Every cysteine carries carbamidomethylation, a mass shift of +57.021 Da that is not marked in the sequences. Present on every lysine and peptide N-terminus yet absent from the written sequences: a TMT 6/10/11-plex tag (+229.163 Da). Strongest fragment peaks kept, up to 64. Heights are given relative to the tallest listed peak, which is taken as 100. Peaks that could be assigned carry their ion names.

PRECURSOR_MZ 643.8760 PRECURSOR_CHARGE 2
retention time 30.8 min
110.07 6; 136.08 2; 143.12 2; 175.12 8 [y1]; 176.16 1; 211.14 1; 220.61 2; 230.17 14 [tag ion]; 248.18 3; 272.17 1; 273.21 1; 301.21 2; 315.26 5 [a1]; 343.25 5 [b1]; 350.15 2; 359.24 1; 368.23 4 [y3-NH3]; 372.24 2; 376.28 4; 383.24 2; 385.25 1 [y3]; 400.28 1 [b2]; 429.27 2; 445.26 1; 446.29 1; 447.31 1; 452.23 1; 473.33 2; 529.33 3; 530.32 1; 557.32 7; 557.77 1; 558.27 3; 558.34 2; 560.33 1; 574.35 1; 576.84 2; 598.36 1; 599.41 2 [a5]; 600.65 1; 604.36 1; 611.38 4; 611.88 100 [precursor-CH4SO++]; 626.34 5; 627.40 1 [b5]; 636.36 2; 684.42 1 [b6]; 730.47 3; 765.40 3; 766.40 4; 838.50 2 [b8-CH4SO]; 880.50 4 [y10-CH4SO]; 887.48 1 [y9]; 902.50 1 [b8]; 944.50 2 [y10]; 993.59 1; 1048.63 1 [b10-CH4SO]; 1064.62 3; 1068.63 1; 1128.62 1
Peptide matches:
- IGGGIGM[Oxidation]APLR	0.75
Neutral mass: 1285.737 Da

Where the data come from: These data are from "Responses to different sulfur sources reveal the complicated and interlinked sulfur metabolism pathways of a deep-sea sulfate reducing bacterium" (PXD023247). This sample is of Oceanidesulfovibrio marinus origin. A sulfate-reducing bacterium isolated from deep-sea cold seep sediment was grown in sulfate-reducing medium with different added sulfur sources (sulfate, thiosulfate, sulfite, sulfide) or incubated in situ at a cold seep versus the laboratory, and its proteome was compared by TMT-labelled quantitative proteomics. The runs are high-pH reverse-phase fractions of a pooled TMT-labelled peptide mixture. Conditions of this sample: run type: fraction series; strain: CS1; material: cells. Digestion enzyme: trypsin. Setup: Q Exactive Plus, HCD.